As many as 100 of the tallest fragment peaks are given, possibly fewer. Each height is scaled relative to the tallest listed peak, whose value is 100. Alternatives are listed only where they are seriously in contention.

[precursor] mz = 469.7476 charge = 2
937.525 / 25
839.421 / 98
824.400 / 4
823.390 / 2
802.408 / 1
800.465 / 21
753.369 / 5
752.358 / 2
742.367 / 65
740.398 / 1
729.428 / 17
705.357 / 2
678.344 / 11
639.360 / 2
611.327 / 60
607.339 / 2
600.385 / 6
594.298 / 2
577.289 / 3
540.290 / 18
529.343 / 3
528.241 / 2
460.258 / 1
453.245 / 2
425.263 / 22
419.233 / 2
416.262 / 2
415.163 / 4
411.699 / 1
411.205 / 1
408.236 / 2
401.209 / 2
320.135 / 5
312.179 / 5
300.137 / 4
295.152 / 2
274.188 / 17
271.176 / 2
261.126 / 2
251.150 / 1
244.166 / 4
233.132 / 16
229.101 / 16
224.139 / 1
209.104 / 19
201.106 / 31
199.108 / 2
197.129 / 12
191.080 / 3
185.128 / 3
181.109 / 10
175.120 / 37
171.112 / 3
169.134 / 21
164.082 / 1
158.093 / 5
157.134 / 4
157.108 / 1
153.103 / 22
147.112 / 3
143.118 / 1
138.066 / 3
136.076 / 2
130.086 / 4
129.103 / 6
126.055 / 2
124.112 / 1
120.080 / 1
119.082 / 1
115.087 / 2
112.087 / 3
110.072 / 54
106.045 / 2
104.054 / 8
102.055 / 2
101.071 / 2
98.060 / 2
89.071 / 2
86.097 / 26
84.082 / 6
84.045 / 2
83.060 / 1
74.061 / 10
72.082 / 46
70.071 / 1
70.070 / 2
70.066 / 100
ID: VPMADIHR (firm)
PTMs: none | Chemical formula: C40H67N13O11S | Share of listed intensity explained: 69% | Bonds covered: 7 of 7 | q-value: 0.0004 | Protein: Phosphoglycolate phosphatase (gph1, A0ABY3YVZ8) | Precursor neutral mass: 937.481 Da | Stretches of unproven order: none
What each peak is: imm P 70.066 | imm V 72.082 | imm L/I 86.097 | imm M 104.054 | imm H 110.072 | imm R-NH3 112.087 | y1-H2O 157.108 | y1-NH3 158.093 | a2 169.134 | y1 175.120 | b2 197.129 | internal-PM-CO 201.106 | internal-PM 229.101 | internal-IH 251.150 | y2-NH3 295.152 | internal-PMA 300.137 | y2 312.179 | y3-NH3 408.236 | y7-H2O++ 411.205 | y7-NH3++ 411.699 | internal-PMAD 415.163 | y3 425.263 | y4 540.290 | y5-NH3 594.298 | y5 611.327 | y6 742.367 | y7 839.421

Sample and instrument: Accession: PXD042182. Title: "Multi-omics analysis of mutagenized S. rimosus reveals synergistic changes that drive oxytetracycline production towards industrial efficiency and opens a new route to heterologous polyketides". The sample was sourced from Streptomyces rimosus subsp. rimosus. The sample: material: cells. The peptides come from proteins digested with trypsin. The data come from Q Exactive HF. Note that fragments of known charge are reported as if singly charged.